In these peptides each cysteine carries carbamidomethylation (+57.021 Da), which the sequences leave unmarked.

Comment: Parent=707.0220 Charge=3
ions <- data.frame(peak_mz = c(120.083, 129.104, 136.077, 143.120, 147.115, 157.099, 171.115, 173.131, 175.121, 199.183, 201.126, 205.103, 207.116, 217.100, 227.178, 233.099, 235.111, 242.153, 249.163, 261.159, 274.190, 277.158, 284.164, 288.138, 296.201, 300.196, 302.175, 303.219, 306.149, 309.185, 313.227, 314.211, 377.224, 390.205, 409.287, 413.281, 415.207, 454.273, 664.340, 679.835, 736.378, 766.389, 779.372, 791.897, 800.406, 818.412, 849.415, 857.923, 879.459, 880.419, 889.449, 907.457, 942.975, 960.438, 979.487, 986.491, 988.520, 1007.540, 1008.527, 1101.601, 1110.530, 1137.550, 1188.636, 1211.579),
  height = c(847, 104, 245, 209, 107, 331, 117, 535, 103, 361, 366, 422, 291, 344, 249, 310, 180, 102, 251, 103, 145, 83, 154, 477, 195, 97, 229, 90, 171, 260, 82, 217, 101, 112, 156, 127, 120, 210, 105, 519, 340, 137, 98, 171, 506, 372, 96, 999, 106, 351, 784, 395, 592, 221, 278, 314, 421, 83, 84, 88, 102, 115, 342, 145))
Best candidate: FSAVDQLGENTTTYFNRR (secure)
Calculated monoisotopic mass: 2118.0130 Da | Error: +14.7 ppm | Matched intensity: 45% | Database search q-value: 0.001 | Taxon: Carnobacterium maltaromaticum | Precursor neutral mass: 2118.044 Da | Residues whose order the peaks leave open: E9-R17
Explained peaks: 120.083 = imm F | 136.077 = imm Y | 143.120 = int AV-28 | 171.115 = int AV | 175.121 = y1 | 207.116 = a2 | 217.100 = b2-18 | 235.111 = b2 | 242.153 = int QL | 288.138 = b3-18 | 306.149 = b3 | 679.835 = y11^2+ | 736.378 = y12^2+ | 791.897 = y13-17^2+ | 800.406 = y13^2+ | 818.412 = b8 | 849.415 = y14-17^2+ | 857.923 = y14^2+ | 907.457 = y15^2+ | 942.975 = y16^2+ | 986.491 = y17^2+
Another precursor seems to contribute: LLSLVASNNIEGGK, 2+, precursor 707.91. Ions: 147.115 = y1 | 227.178 = b2 | 261.159 = y3 | 314.211 = b3 | 390.205 = y4 | 889.449 = y9 | 988.520 = y10 | 1101.601 = y11 | 1188.636 = y12

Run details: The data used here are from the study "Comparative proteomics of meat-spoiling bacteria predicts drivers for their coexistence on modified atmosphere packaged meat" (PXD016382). enzyme=trypsin. Spectra were recorded on Q Exactive HF-X using HCD fragmentation.